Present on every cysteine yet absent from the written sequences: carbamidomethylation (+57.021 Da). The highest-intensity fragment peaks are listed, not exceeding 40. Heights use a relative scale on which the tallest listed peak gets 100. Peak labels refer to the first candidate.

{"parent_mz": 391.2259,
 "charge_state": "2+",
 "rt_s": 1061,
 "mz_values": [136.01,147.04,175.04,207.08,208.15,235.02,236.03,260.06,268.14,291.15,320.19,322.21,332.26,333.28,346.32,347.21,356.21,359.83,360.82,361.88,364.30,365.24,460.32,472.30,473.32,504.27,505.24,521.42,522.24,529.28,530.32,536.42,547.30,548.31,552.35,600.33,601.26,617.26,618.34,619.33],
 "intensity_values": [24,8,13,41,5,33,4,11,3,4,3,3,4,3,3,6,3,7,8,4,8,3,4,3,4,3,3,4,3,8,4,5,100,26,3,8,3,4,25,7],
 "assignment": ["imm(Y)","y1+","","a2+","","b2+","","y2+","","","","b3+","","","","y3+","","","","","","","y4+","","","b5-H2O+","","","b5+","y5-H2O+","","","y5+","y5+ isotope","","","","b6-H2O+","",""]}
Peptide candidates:
1. AYSLSLK 35%
2. YASSLIK 30%
3. AYSSLIK 10%
4. SFSTVLK 10%
Different peptides fit this precursor.
Neutral mass: 780.437 Da

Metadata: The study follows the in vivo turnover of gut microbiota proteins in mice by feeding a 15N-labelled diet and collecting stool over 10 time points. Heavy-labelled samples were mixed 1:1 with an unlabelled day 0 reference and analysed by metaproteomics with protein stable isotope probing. Sample conditions: organism: Mus musculus gut microbiota; material: stool; treatment: 15N-labelled diet; mixture: labelled sample plus unlabelled day 0 reference. The peptides come from proteins digested with trypsin. Fragmentation was carried out by CID, with LTQ Orbitrap Elite as the instrument. The fragment scans are low resolution (about ±0.5 m/z).